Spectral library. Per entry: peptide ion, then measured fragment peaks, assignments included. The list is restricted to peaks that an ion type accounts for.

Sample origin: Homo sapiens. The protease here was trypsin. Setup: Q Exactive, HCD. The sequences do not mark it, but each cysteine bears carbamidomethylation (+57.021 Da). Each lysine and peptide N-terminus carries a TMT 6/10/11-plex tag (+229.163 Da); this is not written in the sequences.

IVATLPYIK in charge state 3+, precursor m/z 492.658
136.076:10 Y immonium
171.113:1 internal-VA
230.170:60 cleaved tag
233.128:58 internal-PY-CO
261.123:24 internal-PY
315.260:28 a1
343.254:52 b1
375.240:5 y4++
376.276:100 y1
414.327:7 a2
442.323:56 b2
485.366:5 a3
489.360:95 y2
513.360:74 b3
586.413:14 a4
596.397:65 b4-H2O
614.408:78 b4
652.423:55 y3
699.496:8 a5
709.481:13 b5-H2O
727.492:22 b5
749.476:32 y4
P(correct): 99%